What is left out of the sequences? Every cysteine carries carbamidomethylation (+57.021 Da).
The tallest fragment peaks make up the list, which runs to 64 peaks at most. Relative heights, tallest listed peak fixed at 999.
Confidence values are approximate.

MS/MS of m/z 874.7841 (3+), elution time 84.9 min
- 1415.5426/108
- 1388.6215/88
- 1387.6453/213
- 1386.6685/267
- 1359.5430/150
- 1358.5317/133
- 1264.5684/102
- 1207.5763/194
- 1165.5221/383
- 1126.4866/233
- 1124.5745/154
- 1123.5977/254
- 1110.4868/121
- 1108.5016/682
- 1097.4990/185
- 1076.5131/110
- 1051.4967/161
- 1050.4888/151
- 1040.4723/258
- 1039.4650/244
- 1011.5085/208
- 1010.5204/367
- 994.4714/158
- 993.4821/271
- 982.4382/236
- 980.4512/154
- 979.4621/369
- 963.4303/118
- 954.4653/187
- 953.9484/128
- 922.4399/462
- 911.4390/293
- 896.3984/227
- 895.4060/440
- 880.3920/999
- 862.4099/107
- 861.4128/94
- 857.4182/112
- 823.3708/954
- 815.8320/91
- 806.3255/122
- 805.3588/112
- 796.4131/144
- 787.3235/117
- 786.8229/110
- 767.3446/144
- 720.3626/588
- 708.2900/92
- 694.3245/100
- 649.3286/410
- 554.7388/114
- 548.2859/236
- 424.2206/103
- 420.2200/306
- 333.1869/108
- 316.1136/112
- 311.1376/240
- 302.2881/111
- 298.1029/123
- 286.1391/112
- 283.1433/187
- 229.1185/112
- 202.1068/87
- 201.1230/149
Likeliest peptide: YFIYKIENDAEIIVDTFGDKTK [0.90]
PTMs: none
Elemental formula: C122H184N26O38
Monoisotopic mass: 2621.3265 Da
Backbone bonds with an ion: 8 of 21
Protein match: ADF-H domain-containing protein (Esi_0349_0021, D7FYP5)
Position in protein: 29-50
Precursor neutral mass: 2621.330 Da
Order not fixed by the main ion series: Y1-F2, Y4-K5, I6-E11, T16-K22
Ions assigned:
796.4131,y7
911.4390,y8 +D
1010.5204,y9 +V
1123.5977,y10 +I
954.4653,y17++
311.1376,b2 +YF
424.2206,b3 +I
1386.6685,b11
993.4821,y9-NH3
283.1433,a2

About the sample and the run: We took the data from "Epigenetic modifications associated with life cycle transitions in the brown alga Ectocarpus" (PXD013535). Sampled organism(s): Ectocarpus siliculosus. Conditions of this sample: strain: Ec32; material: histones from isolated nuclei; extract: acid-extracted histones, SDS-PAGE gel band, protease digest. The sample was digested using trypsin. Fragmentation by HCD; spectra measured on Q Exactive HF-X.